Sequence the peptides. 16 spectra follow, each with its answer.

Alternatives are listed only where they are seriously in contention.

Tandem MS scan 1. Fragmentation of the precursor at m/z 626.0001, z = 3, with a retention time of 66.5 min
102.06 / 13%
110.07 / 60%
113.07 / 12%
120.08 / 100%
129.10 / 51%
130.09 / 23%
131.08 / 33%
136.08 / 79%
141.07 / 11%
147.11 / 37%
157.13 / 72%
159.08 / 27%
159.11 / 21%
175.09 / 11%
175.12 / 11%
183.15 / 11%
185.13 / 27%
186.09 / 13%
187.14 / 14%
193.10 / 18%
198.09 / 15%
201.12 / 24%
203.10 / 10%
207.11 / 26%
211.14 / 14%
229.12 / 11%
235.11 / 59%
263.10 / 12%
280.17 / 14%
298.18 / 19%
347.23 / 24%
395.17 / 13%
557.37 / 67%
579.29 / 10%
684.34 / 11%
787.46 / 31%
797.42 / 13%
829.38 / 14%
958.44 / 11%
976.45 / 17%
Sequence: AIEQHYSFLTEPLSIK
Estimated confidence: 99%
Formula: C87H134N20O26; Precursor mass error: +0.3 ppm; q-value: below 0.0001; Protein's organism: Drosophila melanogaster
Ions assigned: 147.11 y1+ +K; 347.23 y3+ +SI; 557.37 y5+ +PL; 787.46 y7+ +TE; 185.13 b2+ +AI; 579.29 b5+ +EQH; 829.38 b7+ +YS; 976.45 b8+ +F; 129.10 y1-H2O+; 130.09 y1-NH3+; 958.44 b8-H2O+; 157.13 a2+; 183.15 internal PL-CO; 201.12 internal LS; 207.11 internal SF-CO; 211.14 internal PL; 235.11 internal SF; 280.17 internal PLS-H2O; 298.18 internal PLS; 395.17 internal EQH; 102.06 imm(E); 110.07 imm(H); 120.08 imm(F); 136.08 imm(Y)

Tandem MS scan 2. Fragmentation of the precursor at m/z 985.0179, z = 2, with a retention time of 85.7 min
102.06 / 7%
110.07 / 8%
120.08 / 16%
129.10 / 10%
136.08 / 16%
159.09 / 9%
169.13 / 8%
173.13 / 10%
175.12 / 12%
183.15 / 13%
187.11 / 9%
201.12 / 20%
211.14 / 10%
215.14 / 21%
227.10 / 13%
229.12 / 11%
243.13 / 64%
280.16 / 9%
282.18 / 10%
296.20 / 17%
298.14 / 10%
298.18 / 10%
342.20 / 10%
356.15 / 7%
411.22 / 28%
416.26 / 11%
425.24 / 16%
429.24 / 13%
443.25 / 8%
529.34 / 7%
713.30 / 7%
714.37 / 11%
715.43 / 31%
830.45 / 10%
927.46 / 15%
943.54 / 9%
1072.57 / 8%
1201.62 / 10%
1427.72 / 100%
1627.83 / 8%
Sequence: IEVSLPEEELDWIQLR
Estimated confidence: 99%
Formula: C89H141N21O29; Precursor mass error: +0.4 ppm; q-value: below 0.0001; Protein's organism: Drosophila melanogaster
Ions assigned: 175.12 y1+ +R; 416.26 y3+ +QL; 529.34 y4+ +I; 715.43 y5+ +W; 830.45 y6+ +D; 943.54 y7+ +L; 1072.57 y8+ +E; 1201.62 y9+ +E; 1427.72 y11+ +PE; 714.37 y11++; 1627.83 y13+ +SL; 243.13 b2+ +IE; 342.20 b3+ +V; 429.24 b4+ +S; 411.22 b4-H2O+; 215.14 a2+; 173.13 internal SL-CO; 183.15 internal LP-CO; 187.11 internal VS; 201.12 internal SL; 211.14 internal LP; 227.10 internal PE; 229.12 internal EV; 280.16 internal SLP-H2O; 298.18 internal SLP; 356.15 internal PEE; 713.30 internal PEEELD; 102.06 imm(E); 159.09 imm(W)

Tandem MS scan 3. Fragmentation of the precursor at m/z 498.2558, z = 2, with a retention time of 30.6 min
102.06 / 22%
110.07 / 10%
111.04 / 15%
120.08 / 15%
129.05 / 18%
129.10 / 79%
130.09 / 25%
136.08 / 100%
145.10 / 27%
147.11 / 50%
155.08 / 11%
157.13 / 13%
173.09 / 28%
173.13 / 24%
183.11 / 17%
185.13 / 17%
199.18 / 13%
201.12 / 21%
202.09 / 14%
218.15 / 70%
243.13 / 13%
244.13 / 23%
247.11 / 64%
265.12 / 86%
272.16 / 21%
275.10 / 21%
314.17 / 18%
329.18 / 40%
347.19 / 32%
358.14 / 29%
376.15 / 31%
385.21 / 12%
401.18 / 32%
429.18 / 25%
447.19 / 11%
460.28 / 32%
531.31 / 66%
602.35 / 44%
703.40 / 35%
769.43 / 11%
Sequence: EYTAAIEAK
Estimated confidence: 99%
Formula: C44H70N10O16; Precursor mass error: -0.1 ppm; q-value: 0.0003; Protein's organism: Drosophila melanogaster
Ions assigned: 147.11 y1+ +K; 218.15 y2+ +A; 347.19 y3+ +E; 460.28 y4+ +I; 531.31 y5+ +A; 602.35 y6+ +A; 703.40 y7+ +T; 129.10 y1-H2O+; 130.09 y1-NH3+; 201.12 y2-NH3+; 329.18 y3-H2O+; 275.10 b2-H2O+; 376.15 b3-H2O+; 447.19 b4-H2O+; 102.06 a1+; 265.12 a2+; 145.10 internal TA-CO; 155.08 internal TA-H2O; 157.13 internal AI-CO; 173.09 internal TA; 185.13 internal AI; 243.13 internal IE; 244.13 internal TAA; 314.17 internal AIE; 385.21 internal AAIE; 136.08 imm(Y)

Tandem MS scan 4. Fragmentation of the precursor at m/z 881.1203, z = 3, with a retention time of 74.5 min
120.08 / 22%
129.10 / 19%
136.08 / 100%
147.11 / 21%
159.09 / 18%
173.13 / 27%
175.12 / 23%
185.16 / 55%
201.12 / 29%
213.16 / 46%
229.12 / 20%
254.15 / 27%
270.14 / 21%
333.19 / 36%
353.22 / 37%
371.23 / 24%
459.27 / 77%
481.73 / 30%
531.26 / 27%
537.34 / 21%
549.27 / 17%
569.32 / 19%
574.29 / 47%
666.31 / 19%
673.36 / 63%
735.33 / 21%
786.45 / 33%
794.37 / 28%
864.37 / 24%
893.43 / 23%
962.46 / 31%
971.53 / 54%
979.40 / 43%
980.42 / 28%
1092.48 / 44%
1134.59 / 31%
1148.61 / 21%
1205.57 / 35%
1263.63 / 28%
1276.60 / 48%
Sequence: SLPPDQEVGAVSVVEYGQLVDGQVR
Estimated confidence: 90%
Formula: C115H185N31O40; Precursor mass error: -0.2 ppm; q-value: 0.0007; Protein's organism: Drosophila melanogaster
Ions assigned: 175.12 y1+ +R; 459.27 y4+ +GQV; 574.29 y5+ +D; 673.36 y6+ +V; 786.45 y7+ +L; 971.53 y9+ +GQ; 1134.59 y10+ +Y; 1263.63 y11+ +E; 201.12 b2+ +SL; 173.13 a2+; 666.31 internal PPDQEV; 136.08 imm(Y)

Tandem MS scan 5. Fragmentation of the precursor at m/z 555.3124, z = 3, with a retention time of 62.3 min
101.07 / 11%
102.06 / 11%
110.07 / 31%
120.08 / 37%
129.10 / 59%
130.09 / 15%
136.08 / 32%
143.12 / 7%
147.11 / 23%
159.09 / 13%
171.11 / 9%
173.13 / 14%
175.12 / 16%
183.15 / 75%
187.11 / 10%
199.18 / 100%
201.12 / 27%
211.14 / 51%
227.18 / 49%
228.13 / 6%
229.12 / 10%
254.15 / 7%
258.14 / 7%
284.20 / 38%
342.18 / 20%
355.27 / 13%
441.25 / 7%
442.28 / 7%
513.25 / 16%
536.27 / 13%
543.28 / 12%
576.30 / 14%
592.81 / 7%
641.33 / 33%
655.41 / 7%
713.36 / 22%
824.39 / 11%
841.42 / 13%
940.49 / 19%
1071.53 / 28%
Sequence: LLGVPIMVQHTQAEK
Estimated confidence: 99%
Formula: C74H126N20O21S; Precursor mass error: +1.6 ppm; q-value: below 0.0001; Protein's organism: Drosophila melanogaster
Ions assigned: 147.11 y1+ +K; 576.30 y5+; 713.36 y6+ +H; 841.42 y7+ +Q; 940.49 y8+ +V; 1071.53 y9+ +M; 536.27 y9++; 592.81 y10++ +I; 641.33 y11++ +P; 227.18 b2+ +LL; 284.20 b3+ +G; 129.10 y1-H2O+; 130.09 y1-NH3+; 258.14 y2-H2O+; 824.39 y7-NH3+; 199.18 a2+; 143.12 internal LG-CO; 171.11 internal LG; 183.15 internal PI-CO; 211.14 internal PI; 228.13 internal VQ; 254.15 internal GVP; 342.18 internal PIM; 441.25 internal VPIM; 101.07 imm(Q); 102.06 imm(E); 110.07 imm(H)

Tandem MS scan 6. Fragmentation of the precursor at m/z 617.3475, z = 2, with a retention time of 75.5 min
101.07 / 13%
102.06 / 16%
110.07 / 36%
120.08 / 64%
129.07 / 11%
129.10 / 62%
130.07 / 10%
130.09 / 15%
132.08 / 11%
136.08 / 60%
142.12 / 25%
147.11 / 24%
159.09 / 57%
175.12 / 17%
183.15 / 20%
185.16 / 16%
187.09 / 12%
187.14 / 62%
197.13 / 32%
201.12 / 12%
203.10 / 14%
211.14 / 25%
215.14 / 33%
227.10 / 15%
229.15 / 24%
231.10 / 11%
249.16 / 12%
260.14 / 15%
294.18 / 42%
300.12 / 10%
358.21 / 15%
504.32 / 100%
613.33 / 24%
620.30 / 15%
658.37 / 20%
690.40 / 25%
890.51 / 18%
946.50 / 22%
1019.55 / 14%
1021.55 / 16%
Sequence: ITESLWPIFK
Estimated confidence: 99%
Formula: C61H92N12O15; Precursor mass error: -0.1 ppm; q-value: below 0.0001; Protein's organism: Drosophila melanogaster
Ions assigned: 147.11 y1+ +K; 294.18 y2+ +F; 504.32 y4+ +PI; 690.40 y5+ +W; 890.51 y7+ +SL; 1019.55 y8+ +E; 215.14 b2+ +IT; 129.10 y1-H2O+; 130.09 y1-NH3+; 197.13 b2-H2O+; 187.14 a2+; 183.15 internal PI-CO; 201.12 internal SL; 203.10 internal TE-CO; 211.14 internal PI; 231.10 internal TE; 358.21 internal PIF; 102.06 imm(E); 120.08 imm(F); 159.09 imm(W)

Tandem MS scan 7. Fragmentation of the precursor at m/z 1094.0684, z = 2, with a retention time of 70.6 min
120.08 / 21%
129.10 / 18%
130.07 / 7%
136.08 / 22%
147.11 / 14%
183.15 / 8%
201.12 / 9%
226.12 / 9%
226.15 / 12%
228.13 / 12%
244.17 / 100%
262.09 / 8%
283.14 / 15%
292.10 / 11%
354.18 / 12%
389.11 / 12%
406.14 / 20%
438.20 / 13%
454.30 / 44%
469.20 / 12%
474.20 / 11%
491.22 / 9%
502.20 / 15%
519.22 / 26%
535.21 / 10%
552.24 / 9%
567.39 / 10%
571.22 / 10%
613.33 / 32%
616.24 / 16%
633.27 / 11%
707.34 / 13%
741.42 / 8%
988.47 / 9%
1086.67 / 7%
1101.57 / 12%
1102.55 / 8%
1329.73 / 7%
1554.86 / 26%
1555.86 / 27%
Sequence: SGM[Oxidation]NLNPQQDGTTLFIPIPK
Estimated confidence: 90%
Formula: C96H155N25O31S; Precursor mass error: +8.3 ppm; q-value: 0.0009; Protein's organism: Drosophila melanogaster
Ions assigned: 147.11 y1+ +K; 244.17 y2+ +P; 454.30 y4+ +PI; 567.39 y5+ +I; 1329.73 y12+; 1554.86 y14+ +PQ; 292.10 b3+ +SGM[Oxidation]; 406.14 b4+ +N; 519.22 b5+ +L; 633.27 b6+ +N; 129.10 y1-H2O+; 226.15 y2-H2O+; 389.11 b4-NH3+; 502.20 b5-NH3+; 616.24 b6-NH3+; 226.12 internal PQ; 228.13 internal NL; 262.09 internal M[Oxidation]N; 354.18 internal PQQ; 469.20 internal PQQD; 120.08 imm(F); 1555.86 y14+ iso1

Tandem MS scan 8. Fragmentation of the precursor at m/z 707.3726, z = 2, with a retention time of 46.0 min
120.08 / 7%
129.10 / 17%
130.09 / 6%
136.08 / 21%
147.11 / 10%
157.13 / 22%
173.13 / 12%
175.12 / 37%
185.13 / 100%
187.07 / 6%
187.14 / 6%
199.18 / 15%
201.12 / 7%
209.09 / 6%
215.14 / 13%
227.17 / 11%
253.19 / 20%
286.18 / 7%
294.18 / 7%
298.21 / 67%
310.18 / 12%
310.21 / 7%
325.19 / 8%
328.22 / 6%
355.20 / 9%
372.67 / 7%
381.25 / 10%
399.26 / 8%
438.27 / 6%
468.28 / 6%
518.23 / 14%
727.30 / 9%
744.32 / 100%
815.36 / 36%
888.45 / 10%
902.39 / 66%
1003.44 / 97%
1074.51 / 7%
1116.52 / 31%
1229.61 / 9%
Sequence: IALLTSAPENNDR
Estimated confidence: 99%
Formula: C59H100N18O22; Precursor mass error: +3.3 ppm; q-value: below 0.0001
Ions assigned: 175.12 y1+ +R; 518.23 y4+ +NND; 744.32 y6+ +PE; 372.67 y6++; 815.36 y7+ +A; 902.39 y8+ +S; 1003.44 y9+ +T; 1116.52 y10+ +L; 1229.61 y11+ +L; 185.13 b2+ +IA; 298.21 b3+ +L; 727.30 y6-NH3+; 157.13 a2+; 187.14 internal LT-CO; 199.18 internal LL-CO; 215.14 internal LT; 227.17 internal LL; 310.21 internal LLT-H2O; 328.22 internal LLT; 399.26 internal ALLT

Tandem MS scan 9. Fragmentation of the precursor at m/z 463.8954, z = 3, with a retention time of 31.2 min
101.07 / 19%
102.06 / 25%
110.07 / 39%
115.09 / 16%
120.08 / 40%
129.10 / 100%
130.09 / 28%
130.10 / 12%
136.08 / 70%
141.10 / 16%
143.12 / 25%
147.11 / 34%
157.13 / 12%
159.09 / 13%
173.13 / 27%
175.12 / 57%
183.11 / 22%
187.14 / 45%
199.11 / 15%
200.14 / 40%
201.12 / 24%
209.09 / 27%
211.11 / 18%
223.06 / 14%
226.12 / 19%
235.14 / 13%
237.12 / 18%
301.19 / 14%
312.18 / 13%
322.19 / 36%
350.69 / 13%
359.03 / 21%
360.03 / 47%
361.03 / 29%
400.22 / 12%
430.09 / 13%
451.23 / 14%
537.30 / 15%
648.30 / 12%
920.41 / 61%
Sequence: NLNKPENEEFR
Estimated confidence: 90%
Formula: C59H92N18O21; Precursor mass error: -2.9 ppm; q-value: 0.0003
Ions assigned: 175.12 y1+ +R; 322.19 y2+ +F; 451.23 y3+ +E; 226.12 y3++; 920.41 y7+; 211.11 b2-NH3+; 200.14 a2+; 102.06 imm(E); 120.08 imm(F)

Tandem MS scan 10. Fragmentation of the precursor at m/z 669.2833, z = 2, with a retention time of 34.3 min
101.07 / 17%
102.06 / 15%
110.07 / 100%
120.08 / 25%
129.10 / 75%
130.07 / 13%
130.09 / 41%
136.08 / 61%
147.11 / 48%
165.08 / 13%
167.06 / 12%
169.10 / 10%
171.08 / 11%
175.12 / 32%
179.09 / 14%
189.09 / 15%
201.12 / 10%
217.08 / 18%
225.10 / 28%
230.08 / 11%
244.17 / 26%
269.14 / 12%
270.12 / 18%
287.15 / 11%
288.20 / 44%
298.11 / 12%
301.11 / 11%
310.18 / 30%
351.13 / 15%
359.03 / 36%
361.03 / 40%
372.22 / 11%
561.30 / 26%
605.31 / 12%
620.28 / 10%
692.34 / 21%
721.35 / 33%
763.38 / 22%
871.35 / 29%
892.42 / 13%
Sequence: TDNDEAMGTDLR
Estimated confidence: 99%
Formula: C51H84N16O24S; Precursor mass error: -3.3 ppm; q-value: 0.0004; Protein's organism: Drosophila melanogaster
Ions assigned: 175.12 y1+ +R; 288.20 y2+ +L; 561.30 y5+ +GTD; 692.34 y6+ +M; 763.38 y7+ +A; 892.42 y8+ +E; 217.08 b2+ +TD; 189.09 a2+; 102.06 imm(E)

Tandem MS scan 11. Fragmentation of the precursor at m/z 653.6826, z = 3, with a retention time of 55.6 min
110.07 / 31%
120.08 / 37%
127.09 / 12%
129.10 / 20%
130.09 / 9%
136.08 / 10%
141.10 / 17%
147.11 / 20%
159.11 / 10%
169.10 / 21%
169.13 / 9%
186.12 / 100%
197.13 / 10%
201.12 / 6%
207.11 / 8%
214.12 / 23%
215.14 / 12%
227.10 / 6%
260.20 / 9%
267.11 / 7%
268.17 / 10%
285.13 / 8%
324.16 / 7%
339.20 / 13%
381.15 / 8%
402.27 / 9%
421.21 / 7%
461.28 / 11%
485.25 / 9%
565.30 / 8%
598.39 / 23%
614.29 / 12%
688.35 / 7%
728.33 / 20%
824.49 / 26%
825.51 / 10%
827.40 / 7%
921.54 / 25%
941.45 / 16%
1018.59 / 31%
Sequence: IEEINVENTSLRTEAIK
Estimated confidence: 90%
Formula: C83H143N23O31; Precursor mass error: -3.1 ppm; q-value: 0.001; Protein's organism: Drosophila melanogaster
Ions assigned: 147.11 y1+ +K; 260.20 y2+ +I; 1018.59 y9+; 827.40 b7+; 941.45 b8+ +N; 129.10 y1-H2O+; 130.09 y1-NH3+; 215.14 a2+

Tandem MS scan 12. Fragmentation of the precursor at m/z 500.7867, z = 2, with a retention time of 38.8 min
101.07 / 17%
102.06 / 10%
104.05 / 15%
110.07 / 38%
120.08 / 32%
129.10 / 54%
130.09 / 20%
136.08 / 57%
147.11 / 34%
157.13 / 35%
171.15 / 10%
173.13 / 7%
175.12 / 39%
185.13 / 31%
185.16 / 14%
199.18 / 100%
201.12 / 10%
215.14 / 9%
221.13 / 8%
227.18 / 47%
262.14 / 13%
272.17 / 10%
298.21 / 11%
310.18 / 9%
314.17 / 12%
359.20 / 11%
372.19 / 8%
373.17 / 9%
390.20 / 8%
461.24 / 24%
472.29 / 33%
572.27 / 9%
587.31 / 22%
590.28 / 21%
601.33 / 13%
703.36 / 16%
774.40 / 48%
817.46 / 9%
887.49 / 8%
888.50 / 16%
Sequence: LLAIEAQDK
Estimated confidence: 99%
Formula: C44H77N11O15; Precursor mass error: -1.2 ppm; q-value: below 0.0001
Ions assigned: 147.11 y1+ +K; 262.14 y2+ +D; 390.20 y3+ +Q; 461.24 y4+ +A; 590.28 y5+ +E; 703.36 y6+ +I; 774.40 y7+ +A; 887.49 y8+ +L; 227.18 b2+ +LL; 298.21 b3+ +A; 129.10 y1-H2O+; 130.09 y1-NH3+; 372.19 y3-H2O+; 373.17 y3-NH3+; 572.27 y5-H2O+; 199.18 a2+; 157.13 internal LA-CO; 185.13 internal LA; 314.17 internal AIE; 101.07 imm(Q); 102.06 imm(E)

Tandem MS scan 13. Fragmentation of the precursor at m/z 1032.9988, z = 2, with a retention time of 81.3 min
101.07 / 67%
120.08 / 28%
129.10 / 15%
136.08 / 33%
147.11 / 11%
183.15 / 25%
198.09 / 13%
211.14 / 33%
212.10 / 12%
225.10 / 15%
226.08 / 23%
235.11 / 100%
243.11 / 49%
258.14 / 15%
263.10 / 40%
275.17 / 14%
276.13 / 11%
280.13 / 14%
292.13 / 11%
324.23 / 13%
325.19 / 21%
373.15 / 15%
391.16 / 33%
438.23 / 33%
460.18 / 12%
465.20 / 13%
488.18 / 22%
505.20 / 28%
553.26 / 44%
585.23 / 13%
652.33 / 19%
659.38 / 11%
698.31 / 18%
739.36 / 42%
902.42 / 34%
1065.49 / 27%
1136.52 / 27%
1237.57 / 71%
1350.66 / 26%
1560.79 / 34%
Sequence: DFQNPLITAYYSVDYQK
Estimated confidence: 99%
Formula: C96H137N21O30; Precursor mass error: -0.5 ppm; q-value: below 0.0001
Ions assigned: 147.11 y1+ +K; 275.17 y2+ +Q; 438.23 y3+ +Y; 553.26 y4+ +D; 652.33 y5+ +V; 739.36 y6+ +S; 902.42 y7+ +Y; 1065.49 y8+ +Y; 1136.52 y9+ +A; 1237.57 y10+ +T; 1350.66 y11+ +I; 1560.79 y13+ +PL; 263.10 b2+ +DF; 391.16 b3+ +Q; 505.20 b4+ +N; 129.10 y1-H2O+; 258.14 y2-NH3+; 373.15 b3-H2O+; 488.18 b4-NH3+; 585.23 b5-NH3+; 698.31 b6-NH3+; 235.11 a2+; 183.15 internal PL-CO; 211.14 internal PL; 212.10 internal NP; 243.11 internal QN; 276.13 internal FQ; 292.13 internal YQ; 324.23 internal PLI; 325.19 internal NPL; 465.20 internal YSVD; 101.07 imm(Q); 120.08 imm(F); 136.08 imm(Y)

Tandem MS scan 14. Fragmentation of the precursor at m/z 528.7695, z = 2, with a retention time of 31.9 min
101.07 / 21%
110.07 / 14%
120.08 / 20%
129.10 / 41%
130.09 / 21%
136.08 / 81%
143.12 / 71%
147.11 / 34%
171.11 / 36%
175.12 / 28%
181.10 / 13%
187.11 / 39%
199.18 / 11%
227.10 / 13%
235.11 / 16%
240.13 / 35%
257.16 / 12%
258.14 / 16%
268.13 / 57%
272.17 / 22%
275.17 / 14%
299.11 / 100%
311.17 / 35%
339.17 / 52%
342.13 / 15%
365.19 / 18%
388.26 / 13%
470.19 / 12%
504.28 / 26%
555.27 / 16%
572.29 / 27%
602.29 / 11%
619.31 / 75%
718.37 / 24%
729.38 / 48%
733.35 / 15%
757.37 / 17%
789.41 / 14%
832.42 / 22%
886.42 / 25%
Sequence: [Gln->pyro-Glu]-QGVAVDTQQK
Estimated confidence: 99%
Formula: C44H73N13O17; Precursor mass error: -0.3 ppm; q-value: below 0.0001; Protein's organism: Drosophila melanogaster
Ions assigned: 147.11 y1+ +K; 275.17 y2+ +Q; 504.28 y4+ +TQ; 619.31 y5+ +D; 718.37 y6+ +V; 789.41 y7+ +A; 268.13 b3+ +[Gln->pyro-Glu]-QGV; 339.17 b4+ +A; 129.10 y1-H2O+; 130.09 y1-NH3+; 257.16 y2-H2O+; 258.14 y2-NH3+; 240.13 a3+; 311.17 a4+; 101.07 imm(Q)

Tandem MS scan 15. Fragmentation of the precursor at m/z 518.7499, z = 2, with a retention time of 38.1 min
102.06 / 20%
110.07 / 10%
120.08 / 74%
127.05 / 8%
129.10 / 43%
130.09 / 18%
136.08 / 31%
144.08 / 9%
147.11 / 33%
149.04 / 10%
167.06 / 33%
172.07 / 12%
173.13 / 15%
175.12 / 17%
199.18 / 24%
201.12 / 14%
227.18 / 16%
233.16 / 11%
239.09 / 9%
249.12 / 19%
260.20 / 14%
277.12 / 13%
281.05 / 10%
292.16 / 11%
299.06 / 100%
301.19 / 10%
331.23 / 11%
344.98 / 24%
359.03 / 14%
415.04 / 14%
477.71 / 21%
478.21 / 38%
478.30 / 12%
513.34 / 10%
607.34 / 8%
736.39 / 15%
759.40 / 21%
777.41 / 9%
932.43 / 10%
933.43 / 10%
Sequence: NGEEEFAIK
Estimated confidence: 99%
Formula: C45H69N11O17; Precursor mass error: -2.0 ppm; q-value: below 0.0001; Protein's organism: Drosophila melanogaster
Ions assigned: 147.11 y1+ +K; 260.20 y2+ +I; 331.23 y3+ +A; 478.30 y4+ +F; 607.34 y5+ +E; 736.39 y6+ +E; 172.07 b2+ +NG; 129.10 y1-H2O+; 130.09 y1-NH3+; 144.08 a2+; 102.06 imm(E); 120.08 imm(F)

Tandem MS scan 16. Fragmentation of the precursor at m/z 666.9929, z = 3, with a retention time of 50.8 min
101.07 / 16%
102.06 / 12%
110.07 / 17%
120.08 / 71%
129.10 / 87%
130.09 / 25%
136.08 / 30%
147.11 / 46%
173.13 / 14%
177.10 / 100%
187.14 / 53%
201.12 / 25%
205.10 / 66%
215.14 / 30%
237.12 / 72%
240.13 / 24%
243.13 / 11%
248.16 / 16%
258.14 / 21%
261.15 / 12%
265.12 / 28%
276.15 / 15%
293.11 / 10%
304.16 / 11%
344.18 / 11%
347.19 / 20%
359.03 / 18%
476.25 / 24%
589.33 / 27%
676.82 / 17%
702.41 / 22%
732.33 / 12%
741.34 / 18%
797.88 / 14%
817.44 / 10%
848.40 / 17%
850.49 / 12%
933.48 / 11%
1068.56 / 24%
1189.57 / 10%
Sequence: GFVTIEYEQDKNLDAEK
Estimated confidence: 99%
Formula: C88H135N21O32; Precursor mass error: -0.7 ppm; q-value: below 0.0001
Ions assigned: 147.11 y1+ +K; 276.15 y2+ +E; 347.19 y3+ +A; 817.44 y7+; 1189.57 y10+ +EQD; 676.82 y11++ +Y; 741.34 y12++ +E; 797.88 y13++ +I; 848.40 y14++ +T; 205.10 b2+ +GF; 304.16 b3+ +V; 129.10 y1-H2O+; 130.09 y1-NH3+; 258.14 y2-H2O+; 732.33 y12-H2O++; 177.10 a2+; 173.13 internal VT-CO; 187.14 internal TI-CO; 201.12 internal VT; 215.14 internal TI; 243.13 internal IE; 265.12 internal EY-CO; 293.11 internal EY; 344.18 internal TIE; 101.07 imm(Q); 102.06 imm(E); 120.08 imm(F); 136.08 imm(Y)

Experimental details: Organism(s): Drosophila melanogaster. Peptides were produced with trypsin as the protease. Acquired on Q Exactive with HCD.